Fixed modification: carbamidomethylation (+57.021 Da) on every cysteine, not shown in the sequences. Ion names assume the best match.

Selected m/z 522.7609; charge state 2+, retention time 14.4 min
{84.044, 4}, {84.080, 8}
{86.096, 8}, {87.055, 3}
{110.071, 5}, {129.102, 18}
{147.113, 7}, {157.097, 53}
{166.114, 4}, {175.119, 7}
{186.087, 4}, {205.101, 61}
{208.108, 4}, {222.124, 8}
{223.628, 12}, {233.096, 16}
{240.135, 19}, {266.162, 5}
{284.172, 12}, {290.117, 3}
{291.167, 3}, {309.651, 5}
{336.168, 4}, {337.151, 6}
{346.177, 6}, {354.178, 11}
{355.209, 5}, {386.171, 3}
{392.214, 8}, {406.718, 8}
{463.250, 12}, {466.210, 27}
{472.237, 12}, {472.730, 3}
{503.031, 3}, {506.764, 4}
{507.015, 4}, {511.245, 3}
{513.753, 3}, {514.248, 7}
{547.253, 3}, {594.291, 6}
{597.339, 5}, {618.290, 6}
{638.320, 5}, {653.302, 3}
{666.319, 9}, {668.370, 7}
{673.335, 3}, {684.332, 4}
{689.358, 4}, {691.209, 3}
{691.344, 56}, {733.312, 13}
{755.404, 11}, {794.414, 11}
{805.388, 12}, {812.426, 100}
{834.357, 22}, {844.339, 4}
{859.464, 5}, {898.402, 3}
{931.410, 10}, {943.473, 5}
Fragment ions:
147.113,y1+
284.172,y2+
355.209,y3+
597.339,y5+
668.370,y6+
755.404,y7+
812.426,y8+
406.718,y8++
943.473,y9+
472.237,y9++
233.096,b2+
290.117,b3+
898.402,b9+
129.102,y1-H2O+
266.162,y2-H2O+
794.414,y8-H2O+
205.101,a2+
513.753,precursor-H2O++
514.248,precursor-NH3++
84.044,imm E-H2O
84.080,imm K-NH3
86.096,imm L/I
110.071,imm H
Proposed sequence: TMGSAELAHK
ID confidence: very strong
Mods: none
Error: +0.3 ppm
Bond coverage: 8 of 9
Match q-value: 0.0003
Neutral mass: 1043.507 Da
Residues the ladder does not order: E6-L7

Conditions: The origin of the sample is Toxoplasma gondii ME49. Conditions of this sample: strain: ME49; extract: in-gel tryptic digest. For digestion, trypsin was used. The instrument used was Orbitrap Eclipse.